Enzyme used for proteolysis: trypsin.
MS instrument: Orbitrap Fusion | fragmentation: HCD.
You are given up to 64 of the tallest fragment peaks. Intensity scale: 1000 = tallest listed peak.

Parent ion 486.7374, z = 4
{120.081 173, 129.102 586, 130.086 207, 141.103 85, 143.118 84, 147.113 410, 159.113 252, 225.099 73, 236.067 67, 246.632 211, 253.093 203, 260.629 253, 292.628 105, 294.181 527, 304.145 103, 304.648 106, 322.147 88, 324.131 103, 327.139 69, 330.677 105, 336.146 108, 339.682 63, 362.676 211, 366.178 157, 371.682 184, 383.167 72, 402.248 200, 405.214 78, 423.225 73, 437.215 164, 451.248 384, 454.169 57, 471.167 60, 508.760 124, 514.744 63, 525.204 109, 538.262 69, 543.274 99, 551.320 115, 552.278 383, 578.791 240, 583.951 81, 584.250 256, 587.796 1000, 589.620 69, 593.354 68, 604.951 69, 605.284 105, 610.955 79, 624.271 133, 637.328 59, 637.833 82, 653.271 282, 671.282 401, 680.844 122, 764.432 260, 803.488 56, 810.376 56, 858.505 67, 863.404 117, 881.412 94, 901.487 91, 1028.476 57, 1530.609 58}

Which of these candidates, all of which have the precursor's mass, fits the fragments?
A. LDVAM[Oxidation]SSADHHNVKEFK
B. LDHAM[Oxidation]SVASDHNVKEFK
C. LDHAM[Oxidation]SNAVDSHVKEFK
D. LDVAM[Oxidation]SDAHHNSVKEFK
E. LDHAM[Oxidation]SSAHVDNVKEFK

Which one? B, LDHAM[Oxidation]SVASDHNVKEFK. Counting the matched b and y ions gives 8 for A, 19 for B, 13 for C, 5 for D and 14 for E.

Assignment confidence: 99%
Peak identities:
120.081,Imm-F
129.102,y1-H2O
130.086,y1-NH3
147.113,y1
225.099,DH-CO internal
253.093,DH internal
292.628,b5 2+
294.181,y2
324.131,DHA internal
327.139,b6-H2O 2+
336.146,b6 2+
366.178,b3
405.214,y3-H2O
423.225,y3
437.215,b4
451.248,y7 2+
454.169,SDHN internal
471.167,DHAM[Oxidation] internal
508.760,y8 2+
543.274,y9-H2O 2+
551.320,y4
552.278,y9 2+
578.791,y10-H2O 2+
584.250,b5
587.796,y10 2+
610.955,y16 3+
637.328,y11 2+
637.833,y11 2+ isotope
653.271,b6-H2O
671.282,b6
680.844,y12 2+
764.432,y6
901.487,y7